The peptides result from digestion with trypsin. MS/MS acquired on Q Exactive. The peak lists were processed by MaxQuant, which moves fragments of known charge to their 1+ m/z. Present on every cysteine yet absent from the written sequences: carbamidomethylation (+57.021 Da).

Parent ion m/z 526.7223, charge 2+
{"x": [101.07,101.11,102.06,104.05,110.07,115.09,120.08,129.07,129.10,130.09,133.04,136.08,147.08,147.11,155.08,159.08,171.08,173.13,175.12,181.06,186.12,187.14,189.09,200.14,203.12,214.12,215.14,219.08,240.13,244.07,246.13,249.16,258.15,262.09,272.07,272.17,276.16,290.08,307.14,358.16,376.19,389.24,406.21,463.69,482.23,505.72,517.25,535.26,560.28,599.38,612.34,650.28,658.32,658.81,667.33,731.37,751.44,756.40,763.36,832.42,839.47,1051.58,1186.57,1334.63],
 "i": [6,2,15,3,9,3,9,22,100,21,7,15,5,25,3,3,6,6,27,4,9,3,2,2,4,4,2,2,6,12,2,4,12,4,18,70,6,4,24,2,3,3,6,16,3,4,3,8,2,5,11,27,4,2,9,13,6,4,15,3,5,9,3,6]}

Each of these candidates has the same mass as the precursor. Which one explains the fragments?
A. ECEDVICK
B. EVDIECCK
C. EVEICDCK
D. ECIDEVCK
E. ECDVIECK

Final answer: D, ECIDEVCK.

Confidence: confident, 99%
Explained peaks: 147.11 (y1); 307.14 (y2); 406.21 (y3); 535.26 (y4); 650.28 (y5); 763.36 (y6); 290.08 (b2); 129.10 (y1-H2O); 130.09 (y1-NH3); 272.07 (b2-H2O); 102.06 (a1); 262.09 (a2); 358.16 (int(IDE)); 101.11 (immonium K); 133.04 (immonium C(cam))